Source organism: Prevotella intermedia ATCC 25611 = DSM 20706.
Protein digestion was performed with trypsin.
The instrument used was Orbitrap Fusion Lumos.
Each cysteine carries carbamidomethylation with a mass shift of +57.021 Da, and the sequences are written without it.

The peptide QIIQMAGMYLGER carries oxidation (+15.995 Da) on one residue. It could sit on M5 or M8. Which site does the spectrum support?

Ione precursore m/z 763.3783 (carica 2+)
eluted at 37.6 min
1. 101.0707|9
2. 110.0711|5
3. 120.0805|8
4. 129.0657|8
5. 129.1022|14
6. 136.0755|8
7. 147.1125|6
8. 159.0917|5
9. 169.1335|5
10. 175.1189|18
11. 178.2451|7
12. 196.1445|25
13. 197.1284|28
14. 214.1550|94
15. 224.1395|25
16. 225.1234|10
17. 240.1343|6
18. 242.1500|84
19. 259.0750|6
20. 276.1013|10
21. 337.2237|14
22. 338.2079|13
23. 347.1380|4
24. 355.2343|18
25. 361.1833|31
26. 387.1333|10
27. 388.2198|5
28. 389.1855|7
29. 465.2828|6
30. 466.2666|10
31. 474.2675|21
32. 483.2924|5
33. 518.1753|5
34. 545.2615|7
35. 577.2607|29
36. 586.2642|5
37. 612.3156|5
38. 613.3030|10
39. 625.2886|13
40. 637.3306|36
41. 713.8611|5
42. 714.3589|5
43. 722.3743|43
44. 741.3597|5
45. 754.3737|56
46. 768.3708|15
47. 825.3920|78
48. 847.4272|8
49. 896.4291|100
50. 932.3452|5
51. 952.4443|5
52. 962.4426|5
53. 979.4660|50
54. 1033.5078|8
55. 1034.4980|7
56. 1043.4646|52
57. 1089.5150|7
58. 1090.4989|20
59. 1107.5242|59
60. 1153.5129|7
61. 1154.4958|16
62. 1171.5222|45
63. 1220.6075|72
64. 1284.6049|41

The modification must be on M5, not on M8, to fit y_6 at 768.3708, y_7 at 825.3920 and y_8 at 896.4291. The peptide is QIIQM[Oxidation]AGMYLGER; the site is M5.

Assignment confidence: 0.99
Fragment matches:
- 896.4291: y_8
- 214.1550: a_2
- 242.1500: b_2
- 825.3920: y_7
- 1220.6075: y_11-CH4SO
- 1107.5242: y_10-CH4SO
- 754.3737: precursor-H2O++
- 1043.4646: y_9
- 979.4660: y_9-CH4SO
- 1171.5222: y_10
- 1284.6049: y_11
- 637.3306: y_5
- 361.1833: y_3
- 577.2607: y_10-H2O++
- 224.1395: b_2-H2O
- 474.2675: y_4
- 355.2343: b_3
- 175.1189: y_1
- 1154.4958: y_10-NH3
- 768.3708: y_6
- 337.2237: b_3-H2O
- 338.2079: b_3-NH3
- 225.1234: b_2-NH3
- 276.1013: QM[Oxidation] internal
- 466.2666: b_4-NH3
- 613.3030: b_5-NH3
- 101.0707: a_1
- 129.0657: AG internal
- 136.0755: imm. Y
- 389.1855: IQM[Oxidation] internal
- 1153.5129: y_10-H2O
- 465.2828: b_4-H2O
- 586.2642: y_10++
- 741.3597: b_7-NH3
- 612.3156: b_5-H2O
- 483.2924: b_4
- 347.1380: QM[Oxidation]A internal